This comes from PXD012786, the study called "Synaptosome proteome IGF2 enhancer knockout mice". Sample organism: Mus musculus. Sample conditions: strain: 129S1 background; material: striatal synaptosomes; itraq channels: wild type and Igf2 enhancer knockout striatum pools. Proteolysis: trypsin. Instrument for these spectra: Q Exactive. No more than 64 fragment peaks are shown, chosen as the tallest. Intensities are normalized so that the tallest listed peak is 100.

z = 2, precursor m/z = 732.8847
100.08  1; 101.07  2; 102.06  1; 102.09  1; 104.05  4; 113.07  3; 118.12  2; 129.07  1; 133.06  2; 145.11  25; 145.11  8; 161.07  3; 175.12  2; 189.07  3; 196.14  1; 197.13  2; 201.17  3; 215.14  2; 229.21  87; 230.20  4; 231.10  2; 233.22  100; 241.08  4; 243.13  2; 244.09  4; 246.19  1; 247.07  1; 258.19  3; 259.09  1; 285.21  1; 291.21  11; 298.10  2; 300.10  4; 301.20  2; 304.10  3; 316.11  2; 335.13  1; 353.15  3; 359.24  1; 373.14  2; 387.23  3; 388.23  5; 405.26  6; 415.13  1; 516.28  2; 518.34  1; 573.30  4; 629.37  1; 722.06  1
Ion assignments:
291.21	y1
405.26	y2
518.34	y3
258.19	b1
387.23	b2
516.28	b3
573.30	b4
388.23	y2-NH3
629.37	y4-NH3
230.20	a1
359.24	a2
101.07	immonium Q
102.06	immonium E
104.05	immonium M
145.11	tag ion
Proposed sequence: (+144.10)-IEEGMDQINK(+144.10), probability 90%
Mods: an iTRAQ 4-plex tag on the N-terminus and an iTRAQ 4-plex tag on K10 | Precursor mass error: +1.0 ppm | Matched intensity: 22% | Backbone bonds with an ion: 7 of 9 | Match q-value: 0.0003